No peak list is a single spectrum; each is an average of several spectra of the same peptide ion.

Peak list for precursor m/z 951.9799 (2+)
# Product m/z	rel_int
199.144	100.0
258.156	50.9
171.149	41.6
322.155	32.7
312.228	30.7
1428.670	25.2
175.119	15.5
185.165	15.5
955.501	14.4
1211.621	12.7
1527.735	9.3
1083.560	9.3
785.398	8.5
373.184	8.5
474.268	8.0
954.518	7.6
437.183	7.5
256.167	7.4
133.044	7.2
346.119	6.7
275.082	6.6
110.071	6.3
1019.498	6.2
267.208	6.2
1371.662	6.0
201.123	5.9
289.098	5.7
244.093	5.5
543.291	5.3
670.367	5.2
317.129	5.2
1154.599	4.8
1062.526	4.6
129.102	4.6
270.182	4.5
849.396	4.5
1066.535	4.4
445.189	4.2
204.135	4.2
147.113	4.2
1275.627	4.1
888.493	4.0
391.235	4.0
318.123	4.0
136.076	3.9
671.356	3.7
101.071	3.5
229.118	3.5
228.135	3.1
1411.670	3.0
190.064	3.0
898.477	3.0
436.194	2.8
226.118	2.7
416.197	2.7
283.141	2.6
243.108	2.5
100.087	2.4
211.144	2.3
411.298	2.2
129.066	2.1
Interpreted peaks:
175.119  y1
322.155  y2
437.183  y3
849.396  y7
1019.498  y9
1275.627  y12
199.144  b2
312.228  b3
411.298  b4
258.156  y2-CH4SO
373.184  y3-CH4SO
543.291  y5-CH4SO
671.356  y6-CH4SO
785.398  y7-CH4SO
898.477  y8-CH4SO
955.501  y9-CH4SO
1083.560  y10-CH4SO
1154.599  y11-CH4SO
1211.621  y12-CH4SO
1371.662  y13-CH4SO
1428.670  y14-CH4SO
1527.735  y15-CH4SO
171.149  a2
129.066  int(GA)
201.123  int(LN(deam)-CO)
228.135  int(LN)
229.118  int(LN(deam))
243.108  int(NQ)
270.182  int(IVG)
275.082  int(GC(cam)G)
289.098  int(C(cam)GA)
317.129  int(VGC(cam))
346.119  int(GC(cam)GA)
101.071  immonium Q
133.044  immonium C(cam)
Match: VVIVGC(cam)GAQGLNQGLN(deam)M(ox)R [fairly confident, 90%] / VVIVGC(cam)GAQGLN(deam)QGLNM(ox)R [doubtful, 5%]
Modifications: carbamidomethylation on C6, deamidation on N16 and oxidation on M17; Formula: C78H135N25O26S2; Monoisotopic mass: 1901.9452 Da; Residues the ladder does not order: G5-C6, G7-Q9, G10-L11, N12-L15

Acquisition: Sample: Escherichia coli. Fragmentation technique: HCD.